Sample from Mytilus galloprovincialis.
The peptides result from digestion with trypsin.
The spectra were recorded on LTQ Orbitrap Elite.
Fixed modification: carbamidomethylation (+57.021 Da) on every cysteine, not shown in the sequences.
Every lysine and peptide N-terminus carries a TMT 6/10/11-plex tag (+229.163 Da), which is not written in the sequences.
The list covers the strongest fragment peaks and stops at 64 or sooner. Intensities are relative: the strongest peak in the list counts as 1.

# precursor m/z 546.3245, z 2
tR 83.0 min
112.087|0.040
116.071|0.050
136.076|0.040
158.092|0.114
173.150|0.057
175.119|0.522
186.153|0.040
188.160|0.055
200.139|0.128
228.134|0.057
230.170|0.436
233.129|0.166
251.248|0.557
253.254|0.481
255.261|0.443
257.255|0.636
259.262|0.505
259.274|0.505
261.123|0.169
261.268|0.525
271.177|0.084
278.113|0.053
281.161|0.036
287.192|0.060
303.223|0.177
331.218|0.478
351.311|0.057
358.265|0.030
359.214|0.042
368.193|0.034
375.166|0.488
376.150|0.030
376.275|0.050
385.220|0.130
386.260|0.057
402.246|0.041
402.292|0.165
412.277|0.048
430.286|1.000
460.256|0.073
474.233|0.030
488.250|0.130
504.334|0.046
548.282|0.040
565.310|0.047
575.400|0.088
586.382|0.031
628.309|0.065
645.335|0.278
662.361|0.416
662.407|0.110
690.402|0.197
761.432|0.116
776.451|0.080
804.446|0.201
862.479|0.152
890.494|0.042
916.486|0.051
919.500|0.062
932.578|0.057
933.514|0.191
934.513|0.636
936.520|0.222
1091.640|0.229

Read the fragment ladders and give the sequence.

At charge 2+, a precursor m/z of 546.3245 gives a neutral mass of 1090.634 Da.

y series, read from the C-terminus, starting from water plus a proton (19.018):
y1 175.119: +156.101 = R
y3 402.246: +227.127 = a gap, perhaps A + R, or L/I + N, or Q + V
y4 565.310: +163.064 = Y
y5 662.361: +97.051 = P
y6 761.432: +99.071 = V
From the end of the y ladder to the whole peptide (MH+): 330.21 = T with the terminal +229.16

b-ion series, N-terminus onward, starting at 1.007 (a proton):
b1 331.218: +330.211 = T with the terminal +229.16
b2 430.286: +99.068 = V
b4 690.402: +260.116 = a gap, perhaps L/I + M(+15.99), or P + Y
b5 804.446: +114.044 = N
What is left from the last b ion to MH+ less water: 269.19 = a gap, perhaps L/I + R

Between the cleavages of b 804.446 and y 175.119, by the precursor mass: 113.08 = L/I

Answer: the peptide is TVPYNIR, with calculated mass 1090.634 Da. The ladders do not distinguish L from I.

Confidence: 99%
Peak labels:
112.087,imm R-NH3
136.076,imm Y
158.092,y1-NH3
175.119,y1
230.170,cleaved tag
271.177,y2-NH3
303.223,a1
331.218,b1
375.166,int. PYN
385.220,y3-NH3
402.246,y3
402.292,a2
412.277,b2-H2O
430.286,b2
474.233,int. VPYN
488.250,int. PYNI
548.282,y4-NH3
565.310,y4
645.335,y5-NH3
662.361,y5
662.407,a4
690.402,b4
761.432,y6
776.451,a5
804.446,b5
1091.640,precursor